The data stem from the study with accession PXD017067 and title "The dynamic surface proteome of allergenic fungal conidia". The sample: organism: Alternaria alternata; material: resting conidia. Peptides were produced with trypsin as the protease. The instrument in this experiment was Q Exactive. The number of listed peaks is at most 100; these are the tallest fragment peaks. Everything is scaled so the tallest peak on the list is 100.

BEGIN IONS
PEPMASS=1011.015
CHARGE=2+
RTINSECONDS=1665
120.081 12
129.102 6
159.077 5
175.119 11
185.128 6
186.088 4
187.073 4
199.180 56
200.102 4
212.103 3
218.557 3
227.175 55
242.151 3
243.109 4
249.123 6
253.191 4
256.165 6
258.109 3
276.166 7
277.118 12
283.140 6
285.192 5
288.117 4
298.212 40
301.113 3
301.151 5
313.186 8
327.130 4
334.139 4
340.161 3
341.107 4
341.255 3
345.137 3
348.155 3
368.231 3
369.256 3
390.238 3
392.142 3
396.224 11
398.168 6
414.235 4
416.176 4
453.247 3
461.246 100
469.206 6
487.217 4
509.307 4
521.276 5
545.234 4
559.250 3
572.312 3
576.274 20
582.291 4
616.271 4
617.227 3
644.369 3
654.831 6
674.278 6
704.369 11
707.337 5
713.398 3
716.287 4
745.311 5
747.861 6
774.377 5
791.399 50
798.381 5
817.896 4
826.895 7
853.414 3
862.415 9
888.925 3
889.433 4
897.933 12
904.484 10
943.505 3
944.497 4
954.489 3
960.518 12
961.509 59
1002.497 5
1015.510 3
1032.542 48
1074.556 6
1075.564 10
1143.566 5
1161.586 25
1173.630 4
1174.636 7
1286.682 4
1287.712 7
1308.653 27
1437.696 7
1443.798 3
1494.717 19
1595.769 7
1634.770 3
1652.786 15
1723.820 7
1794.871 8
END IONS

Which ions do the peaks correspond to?
175.119: y1 +R
276.166: y2 +T
461.246: y4 +GQ
576.274: y5 +D
704.369: y6 +K
791.399: y7 +S
904.484: y8 +I
961.509: y9 +G
1032.542: y10 +A
1161.586: y11 +E
1308.653: y12 +F
654.831: y12++
1437.696: y13 +E
1494.717: y14 +G
747.861: y14++
1595.769: y15 +T
798.381: y15++
1652.786: y16 +G
826.895: y16++
1723.820: y17 +A
862.415: y17++
1794.871: y18 +A
897.933: y18++
227.175: b2 +II
298.212: b3 +A
559.250: y5-NH3
774.377: y7-NH3
1015.510: y10-NH3
1143.566: y11-H2O
1634.770: y16-H2O
817.896: y16-H2O++
853.414: y17-H2O++
888.925: y18-H2O++
509.307: b6-H2O
199.180: a2
1002.497: parent-NH3++
159.077: int GT
185.128: int IA
186.088: int GQ
187.073: int GE
200.102: int AAG
242.151: int AGI
249.123: int EF-CO
256.165: int IAA
258.109: int EAG
277.118: int EF
288.117: int TGE
301.113: int DGQ
301.151: int KDG
313.186: int IAAG
334.139: int GEF
348.155: int FEA
120.081: imm F
889.433: y18-H2O++ iso1

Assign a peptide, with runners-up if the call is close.
IIAAGTGEFEAGISKDGQTR
Probability: 99%
Competing matches: none

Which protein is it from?
Elongation factor 1-alpha (AA0117_g7114, A0A177DU31, Alternaria alternata), residues 115 to 134 (other genes whose proteins hold it: 13).

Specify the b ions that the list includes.
b2 and b3.

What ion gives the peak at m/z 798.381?
At m/z 798.381 the ion is y15++, which denotes the last 15 residues (TGEFEAGISKDGQTR), charge 2+.